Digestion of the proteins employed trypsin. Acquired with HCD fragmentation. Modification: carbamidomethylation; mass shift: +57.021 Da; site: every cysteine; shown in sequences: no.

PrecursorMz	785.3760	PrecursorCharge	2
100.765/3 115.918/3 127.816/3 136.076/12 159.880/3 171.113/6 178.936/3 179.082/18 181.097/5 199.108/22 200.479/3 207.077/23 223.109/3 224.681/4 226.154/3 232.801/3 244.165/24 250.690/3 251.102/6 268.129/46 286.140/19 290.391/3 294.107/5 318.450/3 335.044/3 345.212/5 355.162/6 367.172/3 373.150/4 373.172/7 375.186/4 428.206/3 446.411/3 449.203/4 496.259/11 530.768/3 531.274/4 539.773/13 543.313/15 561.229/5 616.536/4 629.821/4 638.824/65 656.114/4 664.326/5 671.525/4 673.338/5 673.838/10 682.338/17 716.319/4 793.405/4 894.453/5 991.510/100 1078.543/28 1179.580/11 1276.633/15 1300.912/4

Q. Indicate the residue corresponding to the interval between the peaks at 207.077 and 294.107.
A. The two peaks differ by 87.030; this matches serine (S), residue mass 87.032.

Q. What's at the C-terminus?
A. Lysine (K)

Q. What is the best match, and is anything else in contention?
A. [Carbamyl]-YSPTSPTYSPTTPK, almost certain, 99%

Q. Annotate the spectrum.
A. y2 +PK = 244.17; y3 +T = 345.21; y5 +PT = 543.31; y7 +YS = 793.41; y8 +T = 894.45; y9 +P = 991.51; y9^2+ = 496.26; y10 +S = 1078.54; y10^2+ = 539.77; y11 +T = 1179.58; y12 +P = 1276.63; y12^2+ = 638.82; y13^2+ +S = 682.34; b1 +[Carbamyl]-Y = 207.08; b2 +S = 294.11; y2-H2O = 226.15; y10-H2O^2+ = 530.77; y12-H2O^2+ = 629.82; y13-H2O^2+ = 673.34; b3-H2O = 373.15; b5-H2O = 561.23; a1 = 179.08; internal PT-CO = 171.11; internal PT-H2O = 181.10; internal PT = 199.11; internal YS-CO = 223.11; internal YS = 251.10; internal SPT-H2O = 268.13; internal SPT = 286.14; internal SPTS = 373.17; internal SPTY = 449.20; Imm-Y = 136.08; y10-H2O^2+ isotope = 531.27

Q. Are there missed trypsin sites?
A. Missed sites: 0.

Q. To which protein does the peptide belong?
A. DNA-directed RNA polymerase II subunit RPB1 (POLR2A, P24928), residues 1874 to 1887.

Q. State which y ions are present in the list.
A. y2, y3, y5, y7, y8, y9, y10, y11, y12 and y13.